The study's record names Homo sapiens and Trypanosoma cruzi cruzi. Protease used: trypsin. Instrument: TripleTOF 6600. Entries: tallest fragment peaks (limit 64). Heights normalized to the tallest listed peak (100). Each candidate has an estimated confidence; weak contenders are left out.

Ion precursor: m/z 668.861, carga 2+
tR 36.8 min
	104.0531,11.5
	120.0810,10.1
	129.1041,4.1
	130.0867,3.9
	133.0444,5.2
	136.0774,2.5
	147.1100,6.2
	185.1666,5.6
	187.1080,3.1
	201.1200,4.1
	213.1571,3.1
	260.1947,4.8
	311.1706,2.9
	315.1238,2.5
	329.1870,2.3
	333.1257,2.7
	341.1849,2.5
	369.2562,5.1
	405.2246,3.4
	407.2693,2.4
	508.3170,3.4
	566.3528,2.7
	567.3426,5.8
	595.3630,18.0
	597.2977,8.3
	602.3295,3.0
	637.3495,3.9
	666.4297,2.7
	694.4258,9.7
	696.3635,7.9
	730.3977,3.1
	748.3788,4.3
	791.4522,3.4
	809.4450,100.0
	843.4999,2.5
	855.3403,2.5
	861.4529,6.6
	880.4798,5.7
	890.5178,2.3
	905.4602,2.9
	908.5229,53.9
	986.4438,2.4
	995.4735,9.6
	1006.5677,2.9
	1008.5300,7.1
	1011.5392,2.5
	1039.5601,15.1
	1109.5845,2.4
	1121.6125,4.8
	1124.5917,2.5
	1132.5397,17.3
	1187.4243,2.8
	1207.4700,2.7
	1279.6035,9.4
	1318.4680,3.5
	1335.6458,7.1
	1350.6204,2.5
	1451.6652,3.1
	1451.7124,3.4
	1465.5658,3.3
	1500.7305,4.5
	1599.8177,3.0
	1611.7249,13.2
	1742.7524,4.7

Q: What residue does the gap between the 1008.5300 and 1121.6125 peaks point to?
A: A difference of 113.0825 is observed; it matches leucine or isoleucine (L/I), residue mass 113.0841.

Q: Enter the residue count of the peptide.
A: It contains 12 residues.

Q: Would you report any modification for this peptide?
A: No, there is none to report.

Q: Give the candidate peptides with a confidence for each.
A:
1. QSLAQTAEIFTK (0.95)

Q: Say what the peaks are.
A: 120.0810: immonium F, 130.0867: y1-NH3, 147.1100: y1, 311.1706: b3-H2O, 329.1870: b3, 405.2246: y7^2+, 508.3170: y4, 637.3495: y5, 809.4450: y7, 1008.5300: y9, 1121.6125: y10

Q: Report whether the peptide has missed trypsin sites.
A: No missed sites.